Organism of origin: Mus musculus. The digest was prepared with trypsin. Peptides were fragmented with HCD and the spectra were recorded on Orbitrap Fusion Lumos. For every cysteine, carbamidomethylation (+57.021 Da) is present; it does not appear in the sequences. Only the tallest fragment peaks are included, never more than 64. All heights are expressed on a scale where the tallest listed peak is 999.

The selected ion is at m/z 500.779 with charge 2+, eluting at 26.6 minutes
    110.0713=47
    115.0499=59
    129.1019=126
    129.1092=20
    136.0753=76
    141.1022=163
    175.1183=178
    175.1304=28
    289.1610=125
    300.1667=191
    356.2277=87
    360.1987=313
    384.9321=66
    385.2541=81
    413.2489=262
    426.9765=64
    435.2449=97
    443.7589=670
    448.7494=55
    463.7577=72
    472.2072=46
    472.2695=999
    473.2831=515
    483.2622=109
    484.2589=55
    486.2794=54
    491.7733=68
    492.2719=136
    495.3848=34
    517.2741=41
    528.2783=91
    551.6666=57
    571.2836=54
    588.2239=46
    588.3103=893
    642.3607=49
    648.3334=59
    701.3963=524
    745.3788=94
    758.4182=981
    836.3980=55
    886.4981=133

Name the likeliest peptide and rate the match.
K(gg)GIDLANR, probability 99%

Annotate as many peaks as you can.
{"y7+": 758.42, "y5+": 588.31, "y6+": 701.40, "y4+": 473.28, "y3+": 360.20, "b3+": 413.25, "b2+": 300.17, "y1+": 175.12, "p-NH3++": 492.27, "y2+": 289.16, "b4+": 528.28, "a3+": 385.25, "p-H2O++": 491.77, "y5-NH3+": 571.28}

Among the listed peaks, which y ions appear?
y1, y2, y3, y4, y5, y6 and y7.

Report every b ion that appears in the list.
b2, b3 and b4.

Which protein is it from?
Titin (Ttn, A2ASS6), residues 31272 to 31279.